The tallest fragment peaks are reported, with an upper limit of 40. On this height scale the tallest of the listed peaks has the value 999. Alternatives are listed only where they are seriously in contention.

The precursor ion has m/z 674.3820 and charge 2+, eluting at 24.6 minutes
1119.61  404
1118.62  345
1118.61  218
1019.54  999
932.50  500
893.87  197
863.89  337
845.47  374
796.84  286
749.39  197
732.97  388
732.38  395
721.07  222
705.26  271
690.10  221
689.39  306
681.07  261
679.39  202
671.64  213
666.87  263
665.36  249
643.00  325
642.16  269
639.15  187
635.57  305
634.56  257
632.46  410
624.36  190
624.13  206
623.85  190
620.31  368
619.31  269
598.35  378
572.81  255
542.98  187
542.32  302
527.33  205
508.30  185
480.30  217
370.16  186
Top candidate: TKVSSLIERISD
Assignment confidence: near certain
Chemical formula: C57H102N16O21; Calculated mass: 1346.7405 Da; Precursor mass error: +6.6 ppm; Backbone bonds with an ion: 5 of 11; Taxon: Mus musculus; Observed mass: 1346.749 Da
Labelled peaks:
598.35 b6-H2O
623.85 y11++
624.36 y11++ isotope
845.47 y7
932.50 y8
1019.54 y9
1118.61 y10

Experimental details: Sample source (organism): Mus musculus. These peptides were analyzed without prior protease digestion. The mass spectrometer used for acquisition was timsTOF HT.